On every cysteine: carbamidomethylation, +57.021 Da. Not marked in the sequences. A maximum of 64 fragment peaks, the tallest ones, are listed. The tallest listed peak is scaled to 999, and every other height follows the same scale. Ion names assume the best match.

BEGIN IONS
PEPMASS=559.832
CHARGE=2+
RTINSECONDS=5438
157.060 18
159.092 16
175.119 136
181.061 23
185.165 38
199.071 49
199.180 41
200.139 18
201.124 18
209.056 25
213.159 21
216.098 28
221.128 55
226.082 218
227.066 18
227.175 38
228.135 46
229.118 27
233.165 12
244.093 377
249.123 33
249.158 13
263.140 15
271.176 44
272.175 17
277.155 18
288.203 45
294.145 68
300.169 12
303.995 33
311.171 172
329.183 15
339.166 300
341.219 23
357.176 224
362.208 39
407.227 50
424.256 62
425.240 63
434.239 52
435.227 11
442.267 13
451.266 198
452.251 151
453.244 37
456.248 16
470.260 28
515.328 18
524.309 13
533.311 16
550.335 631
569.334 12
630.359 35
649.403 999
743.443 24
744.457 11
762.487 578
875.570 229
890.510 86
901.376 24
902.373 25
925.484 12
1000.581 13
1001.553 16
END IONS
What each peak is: y1+ at 175.12, y2+ at 288.20, y3+ at 451.27, y4+ at 550.34, y5+ at 649.40, y6+ at 762.49, y7+ at 875.57, b2+ at 244.09, b3+ at 357.18, b4+ at 470.26, b5+ at 569.33, y2-NH3+ at 271.18, y3-NH3+ at 434.24, y4-NH3+ at 533.31, b2-H2O+ at 226.08, b2-NH3+ at 227.07, b3-H2O+ at 339.17, b4-H2O+ at 452.25, a2+ at 216.10, a3+ at 329.18, a4+ at 442.27, internal LV-CO at 185.17, internal LL-CO at 199.18, internal LV at 213.16, internal LL at 227.18, internal YL-CO at 249.16, internal VY at 263.14, internal YL at 277.16, internal NLL at 341.22, internal VVY at 362.21
Proposed sequence: ENLLVVYLR - 99%
PTMs: none
Explained intensity: 80%
Bond coverage: 7 of 8
From protein: Pleckstrin homology domain-containing family B member 1 isoform 1 (plekhb1, X1WF09)
Position in protein: 75-83
Protein's organism: Danio rerio
Precursor neutral mass: 1117.649 Da
Residues the ladder does not order: E1-N2
Further peaks fit a co-eluting peptide: VQFLDLNLR (2+, m/z 559.32): b2+ at 228.14, y4+ at 515.33, y5+ at 630.36, y6+ at 743.44, y7+ at 890.51

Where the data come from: Taxonomy: Danio rerio. Sample conditions: material: photoreceptor outer segments (retina); genotype: bbs1 knockout; time: adult, 5 months; extract: sucrose gradient enriched outer segments. Enzymatic digestion was performed using trypsin. Spectra were acquired by HCD fragmentation; the instrument was Q Exactive HF.